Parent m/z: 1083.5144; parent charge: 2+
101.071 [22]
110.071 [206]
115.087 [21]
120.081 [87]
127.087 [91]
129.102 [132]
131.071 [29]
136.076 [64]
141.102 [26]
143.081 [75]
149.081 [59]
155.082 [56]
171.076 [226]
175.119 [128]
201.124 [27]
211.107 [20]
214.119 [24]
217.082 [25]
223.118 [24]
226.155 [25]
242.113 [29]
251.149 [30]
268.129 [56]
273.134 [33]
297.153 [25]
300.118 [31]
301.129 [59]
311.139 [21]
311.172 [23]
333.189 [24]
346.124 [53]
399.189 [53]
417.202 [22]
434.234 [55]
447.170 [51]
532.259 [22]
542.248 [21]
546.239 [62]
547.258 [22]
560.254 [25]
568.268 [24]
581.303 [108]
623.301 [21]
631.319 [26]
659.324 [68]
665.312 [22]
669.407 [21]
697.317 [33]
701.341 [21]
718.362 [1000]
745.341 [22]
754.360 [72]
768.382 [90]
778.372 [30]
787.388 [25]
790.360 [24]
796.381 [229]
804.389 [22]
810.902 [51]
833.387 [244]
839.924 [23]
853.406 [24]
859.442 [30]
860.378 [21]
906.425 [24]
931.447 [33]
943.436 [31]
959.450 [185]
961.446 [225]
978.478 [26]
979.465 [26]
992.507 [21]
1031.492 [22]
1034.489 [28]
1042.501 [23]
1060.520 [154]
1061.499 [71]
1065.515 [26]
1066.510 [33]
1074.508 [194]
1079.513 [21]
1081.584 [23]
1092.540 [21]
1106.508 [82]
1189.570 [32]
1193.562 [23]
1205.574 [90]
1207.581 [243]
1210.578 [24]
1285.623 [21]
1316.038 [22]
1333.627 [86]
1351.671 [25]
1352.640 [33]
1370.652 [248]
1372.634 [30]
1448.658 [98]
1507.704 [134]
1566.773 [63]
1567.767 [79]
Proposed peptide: VTSEELHYFVQN(+0.98)HFTSAR
Confidence: 99%
Other candidates: none
PTMs: deamidation on N12; Elemental formula: C97H140N26O31; Theoretical neutral mass: 2165.0178 Da; Error: -1.6 ppm; Cleavages seen: 14 of 17; From protein: Cytochrome b-c1 complex subunit 2, mitochondrial (UQCRC2, P22695); Taxon: Homo sapiens; Measured neutral mass: 2165.014 Da
Peak identities: Imm-Q = 101.071, Imm-H = 110.071, Imm-F = 120.081, Imm-Y = 136.076, y(1) = 175.119, b(2) = 201.124, int. SE = 217.082, int. LH = 251.149, int. HY-CO = 273.134, int. HY = 301.129, int. YF = 311.139, y(3) = 333.189, int. SEE = 346.124, b(4)-H2O = 399.189, b(4) = 417.202, y(4) = 434.234, int. TSEE = 447.170, b(5) = 546.239, y(5) = 581.303, b(6) = 659.324, y(6)-NH3 = 701.341, y(6) = 718.362, y(12)-H2O^2 = 745.341, y(12)^2 = 754.360, a(7) = 768.382, b(7)-H2O = 778.372, b(7) = 796.381, y(13)^2 = 810.902, y(7) = 833.387, y(15)-NH3^2 = 931.447, y(8)-H2O = 943.436, b(8) = 959.450, y(8) = 961.446, y(9)-H2O = 1042.501, y(9) = 1060.520, parent-H2O^2 = 1074.508, b(9) = 1106.508, y(10)-H2O = 1189.570, b(10) = 1205.574, y(10) = 1207.581, b(11) = 1333.627, y(11)-H2O = 1352.640, y(11) = 1370.652, b(12) = 1448.658, y(12) = 1507.704

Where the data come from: Taxon: Homo sapiens. Fragmentation mode: HCD.